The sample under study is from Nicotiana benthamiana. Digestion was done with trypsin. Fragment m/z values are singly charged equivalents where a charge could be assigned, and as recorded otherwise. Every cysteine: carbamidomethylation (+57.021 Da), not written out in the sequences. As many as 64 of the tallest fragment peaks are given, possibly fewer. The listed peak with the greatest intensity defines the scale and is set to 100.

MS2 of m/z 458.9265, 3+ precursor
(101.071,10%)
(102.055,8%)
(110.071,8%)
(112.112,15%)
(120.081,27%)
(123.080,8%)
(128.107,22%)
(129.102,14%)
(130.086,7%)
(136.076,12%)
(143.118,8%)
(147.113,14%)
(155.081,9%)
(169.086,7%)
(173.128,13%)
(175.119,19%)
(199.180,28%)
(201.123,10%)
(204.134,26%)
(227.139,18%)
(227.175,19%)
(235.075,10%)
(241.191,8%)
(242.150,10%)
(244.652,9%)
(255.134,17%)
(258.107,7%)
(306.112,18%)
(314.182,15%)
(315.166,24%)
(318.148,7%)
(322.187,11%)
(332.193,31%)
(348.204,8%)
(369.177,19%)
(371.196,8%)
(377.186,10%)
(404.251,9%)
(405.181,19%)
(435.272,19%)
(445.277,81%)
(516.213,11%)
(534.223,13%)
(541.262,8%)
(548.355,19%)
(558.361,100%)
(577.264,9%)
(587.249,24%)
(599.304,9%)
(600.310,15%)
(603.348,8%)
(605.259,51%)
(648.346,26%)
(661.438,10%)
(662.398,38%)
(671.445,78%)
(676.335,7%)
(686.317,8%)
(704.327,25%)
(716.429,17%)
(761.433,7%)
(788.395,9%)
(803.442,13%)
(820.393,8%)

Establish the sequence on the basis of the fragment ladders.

The precursor sits at m/z 458.9265 with charge 3+, so the neutral mass is 1373.758 Da.

From the C-terminus, the y series, with water plus one proton (19.018) as its origin:
y1 147.113: +128.095 = K
y2 204.134: +57.021 = G
y3 332.193: +128.059 = Q
y4 445.277: +113.084 = L/I
y5 558.361: +113.084 = L/I
y6 671.445: +113.084 = L/I
Going from the last y ion to the whole peptide (MH+): 703.32 = residues not identified by this step

b series, read from the N-terminus, beginning at a proton (1.007):
b2 235.075: +234.068 = tentatively M(+15.99) + S, order unknown
b3 306.112: +71.037 = A
b4 405.181: +99.069 = V
b5 534.223: +129.042 = E
b6 605.259: +71.036 = A
b7 704.327: +99.068 = V

Reading, N- to C-terminus: <234.068>AVEAVLLLQGK (unresolved stretches are given as masses). L = Leu or Ile.

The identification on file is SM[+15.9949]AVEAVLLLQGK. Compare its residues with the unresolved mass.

Gap 234.068 -> SM[+15.9949] (234.067)
Total: 1373.759 Da calculated, 1373.758 Da from the precursor.

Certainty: 99%
Peak identities: y1 +K = 147.113; y2 +G = 204.134; y3 +Q = 332.193; y4 +L = 445.277; y5 +L = 558.361; y6 +L = 671.445; b2 +SM[+15.9949] = 235.075; b3 +A = 306.112; b4 +V = 405.181; b5 +E = 534.223; b6 +A = 605.259; b7 +V = 704.327; y1-H2O = 129.102; y1-NH3 = 130.086; y3-H2O = 314.182; y3-NH3 = 315.166; b5-H2O = 516.213; b6-CH4SO = 541.262; b6-H2O = 587.249; b7-H2O = 686.317; a4 = 377.186; a6 = 577.264; a7 = 676.335; LL-CO internal = 199.180; LL internal = 227.175; LQ internal = 242.150; M[+15.9949]AV internal = 318.148; Q immonium = 101.071; E immonium = 102.055